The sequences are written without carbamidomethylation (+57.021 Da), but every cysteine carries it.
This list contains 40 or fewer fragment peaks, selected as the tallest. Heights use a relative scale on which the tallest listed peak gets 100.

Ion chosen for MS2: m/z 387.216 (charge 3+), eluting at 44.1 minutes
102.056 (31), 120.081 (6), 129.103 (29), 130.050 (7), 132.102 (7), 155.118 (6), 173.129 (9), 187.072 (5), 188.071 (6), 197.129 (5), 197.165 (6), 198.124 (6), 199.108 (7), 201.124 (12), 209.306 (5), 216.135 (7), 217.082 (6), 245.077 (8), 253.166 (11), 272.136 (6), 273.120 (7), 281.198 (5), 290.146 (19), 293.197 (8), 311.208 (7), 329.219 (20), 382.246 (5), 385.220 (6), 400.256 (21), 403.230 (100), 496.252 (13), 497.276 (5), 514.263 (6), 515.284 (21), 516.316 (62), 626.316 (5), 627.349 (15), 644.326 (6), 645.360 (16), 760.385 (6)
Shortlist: {"KSLADEIRDL": "99%"}
Molecular formula: C49H86N14O18
Intensity explained: 75%
Cleavages seen: 7 of 9
Specificity: one end was not made by the enzyme
Fragment assignments:
mz,ion
102.056,E immonium
132.102,y1
173.129,internal-SL-CO
187.072,internal-AD
198.124,b2-H2O
199.108,b2-NH3
201.124,internal-SL
216.135,b2
217.082,internal-DE-CO
245.077,internal-DE
272.136,internal-RD
311.208,b3-H2O
329.219,b3
382.246,b4-H2O
385.220,y3-H2O
400.256,b4
403.230,y3
497.276,b5-H2O
514.263,internal-DEIR
515.284,b5
516.316,y4
626.316,b6-H2O
627.349,y5-H2O
644.326,b6
645.360,y5
760.385,y6

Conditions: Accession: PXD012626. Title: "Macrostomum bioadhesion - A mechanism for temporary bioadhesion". The sample is from Macrostomum lignano. Experimental condition: strain: DV1; material: tail tissue; extract: deglycosylated. Proteolysis: Lys-N. MS2 spectra: HCD, acquired on Q Exactive.